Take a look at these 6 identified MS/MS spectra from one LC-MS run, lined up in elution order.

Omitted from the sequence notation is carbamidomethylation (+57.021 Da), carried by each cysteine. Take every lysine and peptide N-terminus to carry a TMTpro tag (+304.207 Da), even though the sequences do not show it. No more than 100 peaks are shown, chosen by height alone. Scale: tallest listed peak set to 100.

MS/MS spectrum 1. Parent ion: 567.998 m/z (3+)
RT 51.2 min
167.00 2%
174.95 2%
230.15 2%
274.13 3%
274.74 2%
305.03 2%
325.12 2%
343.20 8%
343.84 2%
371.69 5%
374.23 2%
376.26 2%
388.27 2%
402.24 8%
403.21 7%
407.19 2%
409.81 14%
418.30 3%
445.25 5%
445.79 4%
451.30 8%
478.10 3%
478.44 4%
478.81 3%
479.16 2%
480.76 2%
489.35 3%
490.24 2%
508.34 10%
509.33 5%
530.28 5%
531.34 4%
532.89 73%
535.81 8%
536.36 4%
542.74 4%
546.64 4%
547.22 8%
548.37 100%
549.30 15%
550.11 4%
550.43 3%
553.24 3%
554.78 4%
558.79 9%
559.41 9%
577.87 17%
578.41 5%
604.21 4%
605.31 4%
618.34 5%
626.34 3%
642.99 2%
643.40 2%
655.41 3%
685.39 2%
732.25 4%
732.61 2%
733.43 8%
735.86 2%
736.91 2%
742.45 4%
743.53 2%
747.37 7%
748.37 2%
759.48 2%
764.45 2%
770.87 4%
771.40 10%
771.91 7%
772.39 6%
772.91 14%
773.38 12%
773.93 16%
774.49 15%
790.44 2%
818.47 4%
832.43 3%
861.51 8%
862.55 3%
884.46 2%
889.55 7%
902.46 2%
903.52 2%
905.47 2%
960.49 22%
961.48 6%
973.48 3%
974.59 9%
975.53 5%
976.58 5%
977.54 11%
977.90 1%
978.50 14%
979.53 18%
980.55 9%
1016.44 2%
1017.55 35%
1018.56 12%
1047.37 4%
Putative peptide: LAEEAAAGHPK
P(correct): 99%
Modifications: only the fixed ones; Cleavages seen: 10 of 10; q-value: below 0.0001; Observed mass: 1700.972 Da
Ions assigned: 548.37 is y(2); 1017.55 is b(8); 960.49 is b(7); 577.87 is b(9)(2+); 549.30 is y(2)+i; 409.81 is b(5)(2+); 1018.56 is b(8)+i; 451.30 is y(1); 889.55 is b(6); 747.37 is b(4); 961.48 is b(7)+i; 618.34 is b(3); 818.47 is b(5); 478.44 is y(7)(2+); 742.45 is y(4); 418.30 is b(1); 489.35 is b(2); 626.34 is b(10)(2+); 685.39 is y(3); 642.99 is y(10)(2+); 748.37 is b(4)+i

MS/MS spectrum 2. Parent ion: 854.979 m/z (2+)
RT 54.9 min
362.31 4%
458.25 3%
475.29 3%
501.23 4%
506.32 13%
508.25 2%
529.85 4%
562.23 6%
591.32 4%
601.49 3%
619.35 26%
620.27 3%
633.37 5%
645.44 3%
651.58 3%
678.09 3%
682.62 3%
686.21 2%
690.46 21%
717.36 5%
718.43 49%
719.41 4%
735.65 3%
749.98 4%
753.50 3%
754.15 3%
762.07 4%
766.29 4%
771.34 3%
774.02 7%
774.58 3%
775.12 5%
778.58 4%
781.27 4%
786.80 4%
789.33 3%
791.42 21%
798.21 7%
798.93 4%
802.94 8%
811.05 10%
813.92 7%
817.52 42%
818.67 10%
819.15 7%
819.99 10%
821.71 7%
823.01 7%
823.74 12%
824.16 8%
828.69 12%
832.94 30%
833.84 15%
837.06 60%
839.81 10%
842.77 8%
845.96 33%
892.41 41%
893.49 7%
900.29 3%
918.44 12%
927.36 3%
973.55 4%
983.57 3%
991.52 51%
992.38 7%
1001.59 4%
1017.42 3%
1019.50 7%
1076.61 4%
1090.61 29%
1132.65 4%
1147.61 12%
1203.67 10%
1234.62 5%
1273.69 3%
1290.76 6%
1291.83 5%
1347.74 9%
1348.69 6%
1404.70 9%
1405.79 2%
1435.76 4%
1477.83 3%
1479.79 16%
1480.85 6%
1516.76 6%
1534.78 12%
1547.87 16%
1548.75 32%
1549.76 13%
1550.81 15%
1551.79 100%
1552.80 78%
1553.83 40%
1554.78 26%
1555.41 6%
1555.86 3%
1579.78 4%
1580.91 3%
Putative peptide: GGSLVVTTGASGGSVR
P(correct): 99%
Modifications: only the fixed ones; Cleavages seen: 13 of 15; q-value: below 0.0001; Observed mass: 1707.943 Da
Ions assigned: 991.52 is y(11); 718.43 is b(5); 817.52 is b(6); 892.41 is y(10); 845.96 is parent-18(2+); 1090.61 is y(12); 619.35 is b(4); 791.42 is y(9); 690.46 is a(5) or y(8); 506.32 is b(3); 918.44 is b(7); 1534.78 is b(15); 1147.61 is b(10); 1203.67 is y(13); 818.67 is b(6)+i; 1347.74 is y(15); 992.38 is y(11)+i; 893.49 is y(10)+i; 1516.76 is b(15)-18; 1290.76 is y(14); 562.23 is y(6); 1348.69 is b(13); 633.37 is y(7); 1234.62 is b(11); 591.32 is a(4); 973.55 is y(11)-18; 1435.76 is b(14); 362.31 is b(1); 1076.61 is b(9); 1001.59 is b(8)-18; 719.41 is b(5)+i; 620.27 is b(4)+i; 458.25 is y(5)-17; 475.29 is y(5); 601.49 is b(4)-18

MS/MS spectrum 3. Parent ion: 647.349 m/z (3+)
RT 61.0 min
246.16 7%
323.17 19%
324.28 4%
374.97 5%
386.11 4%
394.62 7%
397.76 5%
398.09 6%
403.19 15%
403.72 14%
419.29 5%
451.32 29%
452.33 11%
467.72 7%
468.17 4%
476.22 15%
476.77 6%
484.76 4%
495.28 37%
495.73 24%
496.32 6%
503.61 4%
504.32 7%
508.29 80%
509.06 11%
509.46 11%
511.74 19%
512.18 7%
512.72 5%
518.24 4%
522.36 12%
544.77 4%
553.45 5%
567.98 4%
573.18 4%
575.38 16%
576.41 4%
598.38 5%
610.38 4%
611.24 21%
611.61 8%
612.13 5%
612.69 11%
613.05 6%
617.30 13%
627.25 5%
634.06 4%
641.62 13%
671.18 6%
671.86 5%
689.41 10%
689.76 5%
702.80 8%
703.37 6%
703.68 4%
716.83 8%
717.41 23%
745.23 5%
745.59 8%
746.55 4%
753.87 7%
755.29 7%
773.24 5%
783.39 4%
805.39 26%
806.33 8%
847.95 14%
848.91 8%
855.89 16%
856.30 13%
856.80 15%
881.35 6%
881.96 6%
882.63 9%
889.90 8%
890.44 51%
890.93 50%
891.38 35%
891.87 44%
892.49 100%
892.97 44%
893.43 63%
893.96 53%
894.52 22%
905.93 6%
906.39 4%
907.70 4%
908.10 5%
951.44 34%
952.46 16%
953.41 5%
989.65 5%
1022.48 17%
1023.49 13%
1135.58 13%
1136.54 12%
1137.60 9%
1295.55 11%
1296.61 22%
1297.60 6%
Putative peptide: GAAANFDALCHGK
P(correct): 99%
Modifications: only the fixed ones; Cleavages seen: 9 of 12; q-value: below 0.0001; Observed mass: 1939.025 Da
Ions assigned: 508.29 is y(2); 495.28 is y(6)(2+); 951.44 is b(7); 451.32 is y(1); 805.39 is y(4); 511.74 is b(8)(2+); 323.17 is y(3)(2+); 1022.48 is b(8); 575.38 is b(4); 952.46 is b(7)+i; 403.19 is y(4)(2+); 476.22 is b(7)(2+) or a(3); 1135.58 is b(9); 1023.49 is b(8)+i; 641.62 is parent-18(3+); 617.30 is y(8)-18(2+); 1136.54 is b(9)+i; 452.33 is y(1)+i; 1295.55 is b(10); 689.41 is b(5); 806.33 is y(4)+i; 716.83 is b(11)(2+); 504.32 is b(3); 989.65 is y(6); 576.41 is b(4)+i

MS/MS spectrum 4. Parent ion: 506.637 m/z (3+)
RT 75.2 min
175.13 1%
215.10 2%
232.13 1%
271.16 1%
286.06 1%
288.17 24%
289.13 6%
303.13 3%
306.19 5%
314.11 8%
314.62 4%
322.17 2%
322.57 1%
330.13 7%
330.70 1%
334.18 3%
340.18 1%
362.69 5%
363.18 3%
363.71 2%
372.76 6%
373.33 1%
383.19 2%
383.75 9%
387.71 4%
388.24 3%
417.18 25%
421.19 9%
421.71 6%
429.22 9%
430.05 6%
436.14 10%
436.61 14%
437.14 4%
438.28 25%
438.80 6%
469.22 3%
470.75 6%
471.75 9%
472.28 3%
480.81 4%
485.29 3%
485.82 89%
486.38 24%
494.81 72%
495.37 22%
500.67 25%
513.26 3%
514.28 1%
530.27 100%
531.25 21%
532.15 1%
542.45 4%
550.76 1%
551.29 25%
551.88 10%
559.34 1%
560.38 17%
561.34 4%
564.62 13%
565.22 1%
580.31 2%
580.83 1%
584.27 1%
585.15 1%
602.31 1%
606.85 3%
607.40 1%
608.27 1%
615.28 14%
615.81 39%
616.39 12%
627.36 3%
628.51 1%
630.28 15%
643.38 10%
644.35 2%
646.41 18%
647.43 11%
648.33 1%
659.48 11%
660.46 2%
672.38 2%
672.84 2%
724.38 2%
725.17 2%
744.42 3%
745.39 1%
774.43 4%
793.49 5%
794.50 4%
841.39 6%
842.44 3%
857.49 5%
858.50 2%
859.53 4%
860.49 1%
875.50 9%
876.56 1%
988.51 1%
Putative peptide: LRDEGLIELR
P(correct): 99%
Modifications: only the fixed ones; Cleavages seen: 4 of 9; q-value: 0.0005; Observed mass: 1516.889 Da
Ions assigned: 530.27 is y(4); 485.82 is b(6)-18(2+); 494.81 is b(6)(2+); 615.81 is b(8)(2+); 438.28 is b(5)(2+); 417.18 is y(3); 551.29 is b(7)(2+) or y(9)(2+); 500.67 is parent-18(3+); 288.17 is y(2); 531.25 is y(4)+i; 643.38 is y(5); 429.22 is b(5)-18(2+); 875.50 is b(5); 513.26 is y(4)-17; 644.35 is y(5)+i; 876.56 is b(5)+i; 514.28 is y(4)-17+i

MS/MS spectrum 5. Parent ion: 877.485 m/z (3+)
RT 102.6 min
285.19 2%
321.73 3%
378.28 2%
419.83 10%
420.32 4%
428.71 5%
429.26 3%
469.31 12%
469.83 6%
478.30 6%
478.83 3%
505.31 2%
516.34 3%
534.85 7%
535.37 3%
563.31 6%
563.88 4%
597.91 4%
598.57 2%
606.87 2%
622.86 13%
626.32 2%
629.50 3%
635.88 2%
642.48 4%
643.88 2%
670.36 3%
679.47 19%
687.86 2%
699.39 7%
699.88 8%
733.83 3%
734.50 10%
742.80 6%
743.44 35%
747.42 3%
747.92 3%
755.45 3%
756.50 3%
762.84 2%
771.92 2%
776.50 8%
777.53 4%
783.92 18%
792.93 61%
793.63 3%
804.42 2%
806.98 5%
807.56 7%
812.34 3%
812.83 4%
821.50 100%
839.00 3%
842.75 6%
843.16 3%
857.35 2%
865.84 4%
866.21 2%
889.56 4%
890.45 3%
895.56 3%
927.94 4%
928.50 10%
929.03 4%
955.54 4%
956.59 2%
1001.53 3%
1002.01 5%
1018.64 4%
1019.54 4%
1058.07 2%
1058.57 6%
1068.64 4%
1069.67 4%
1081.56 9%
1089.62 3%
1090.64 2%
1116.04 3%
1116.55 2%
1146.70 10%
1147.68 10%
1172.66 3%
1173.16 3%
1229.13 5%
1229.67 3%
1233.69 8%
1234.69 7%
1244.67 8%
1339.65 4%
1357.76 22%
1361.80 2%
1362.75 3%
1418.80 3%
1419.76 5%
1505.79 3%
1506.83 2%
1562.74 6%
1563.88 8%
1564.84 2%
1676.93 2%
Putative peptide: AEHITVIGSGQSGAEIFLDLLR
P(correct): 99%
Modifications: only the fixed ones; Cleavages seen: 16 of 21; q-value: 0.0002; Observed mass: 2629.433 Da
Ions assigned: 469.31 is b(6)-18(2+); 1146.70 is y(10); 419.83 is b(5)-18(2+); 699.88 is b(11)(2+); 776.50 is y(6); 1233.69 is y(11); 1234.69 is y(11)+i; 1562.74 is y(15); 806.98 is b(14)(2+); 1018.64 is y(8); 777.53 is y(6)+i; 642.48 is b(3); 1068.64 is b(7); 889.56 is y(7); 955.54 is b(6); 516.34 is y(4); 1418.80 is y(13); 755.45 is b(4); 629.50 is y(5); 1505.79 is y(14); 1089.62 is y(9); 890.45 is y(7)+i; 1506.83 is y(14)+i; 1090.64 is y(9)+i; 505.31 is b(2); 1361.80 is y(12); 956.59 is b(6)+i

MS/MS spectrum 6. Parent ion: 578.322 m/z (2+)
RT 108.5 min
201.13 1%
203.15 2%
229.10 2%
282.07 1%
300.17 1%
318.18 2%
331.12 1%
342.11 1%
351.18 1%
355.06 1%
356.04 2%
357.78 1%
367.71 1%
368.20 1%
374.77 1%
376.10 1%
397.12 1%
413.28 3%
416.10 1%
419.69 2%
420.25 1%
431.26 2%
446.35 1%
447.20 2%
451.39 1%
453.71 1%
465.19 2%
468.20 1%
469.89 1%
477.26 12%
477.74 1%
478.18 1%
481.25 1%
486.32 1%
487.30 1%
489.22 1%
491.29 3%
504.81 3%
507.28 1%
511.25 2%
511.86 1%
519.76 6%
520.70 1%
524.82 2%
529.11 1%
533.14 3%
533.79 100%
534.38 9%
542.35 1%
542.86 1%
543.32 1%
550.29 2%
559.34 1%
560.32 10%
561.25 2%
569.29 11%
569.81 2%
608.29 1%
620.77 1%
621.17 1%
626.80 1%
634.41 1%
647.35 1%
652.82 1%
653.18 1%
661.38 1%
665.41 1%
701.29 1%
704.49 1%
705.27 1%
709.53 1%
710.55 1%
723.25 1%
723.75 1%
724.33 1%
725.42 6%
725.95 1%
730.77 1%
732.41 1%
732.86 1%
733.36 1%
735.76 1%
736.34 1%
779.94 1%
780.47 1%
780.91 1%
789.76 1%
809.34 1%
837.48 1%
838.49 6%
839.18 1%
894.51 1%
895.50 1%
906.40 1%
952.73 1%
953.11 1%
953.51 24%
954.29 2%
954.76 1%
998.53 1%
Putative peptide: WSFLDLA
P(correct): 99%
Modifications: only the fixed ones; Cleavages seen: 4 of 6; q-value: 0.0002; Observed mass: 1154.629 Da
Ions assigned: 953.51 is b(5); 569.29 is parent-18(2+); 560.32 is b(2)-18 or y(5)-18; 838.49 is b(4); 725.42 is b(3); 491.29 is b(1); 413.28 is y(4)-18; 550.29 is a(2)

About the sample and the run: Derived from Streptomyces formicae. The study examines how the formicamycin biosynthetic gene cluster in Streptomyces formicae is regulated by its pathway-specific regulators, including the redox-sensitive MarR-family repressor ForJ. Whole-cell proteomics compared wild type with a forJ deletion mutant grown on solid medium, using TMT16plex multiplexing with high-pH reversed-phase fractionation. Experimental condition: material: whole-cell biomass; medium: SFM agar; time: 5 days growth. The peptides result from digestion with trypsin. Instrument = Orbitrap Eclipse; fragmentation = CID. Expect fragment mass errors of up to 0.5 m/z.